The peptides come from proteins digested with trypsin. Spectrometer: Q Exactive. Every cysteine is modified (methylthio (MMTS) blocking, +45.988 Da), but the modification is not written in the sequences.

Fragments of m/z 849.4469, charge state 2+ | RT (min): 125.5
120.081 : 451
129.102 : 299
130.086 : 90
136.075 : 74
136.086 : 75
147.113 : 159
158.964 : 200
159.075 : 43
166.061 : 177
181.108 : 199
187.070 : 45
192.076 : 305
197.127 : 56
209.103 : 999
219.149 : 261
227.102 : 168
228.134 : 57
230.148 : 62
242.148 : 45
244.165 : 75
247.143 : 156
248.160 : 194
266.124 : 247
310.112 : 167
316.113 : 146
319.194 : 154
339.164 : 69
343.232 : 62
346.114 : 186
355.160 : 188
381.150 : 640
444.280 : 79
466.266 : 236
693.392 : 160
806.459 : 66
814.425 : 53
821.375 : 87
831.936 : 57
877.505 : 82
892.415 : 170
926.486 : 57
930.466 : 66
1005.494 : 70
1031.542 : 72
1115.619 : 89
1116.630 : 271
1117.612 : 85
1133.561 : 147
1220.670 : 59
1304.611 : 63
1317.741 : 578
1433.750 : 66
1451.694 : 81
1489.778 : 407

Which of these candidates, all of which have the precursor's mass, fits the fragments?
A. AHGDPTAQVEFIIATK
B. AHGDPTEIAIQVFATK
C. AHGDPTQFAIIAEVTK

The answer is B. Matched b and y ion counts: 9 for A, 16 for B and 8 for C.

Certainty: 0.99
Annotation: 209.103 b2; 381.150 b4; 1317.741 y12; 120.081 imm F; 1489.778 y14; 129.102 y1-18; 219.149 internal VF-28; 266.124 b3; 466.266 y4; 181.108 a2; 248.160 y2; 892.415 b9; 310.112 internal HGD; 693.392 y6; 147.113 y1; 247.143 internal VF; 319.194 y3; 1133.561 b11; 130.086 y1-17; 821.375 b8; 877.505 y8; 1005.494 b10; 230.148 y2-18; 1220.670 y11; 228.134 internal QV; 242.148 internal IQ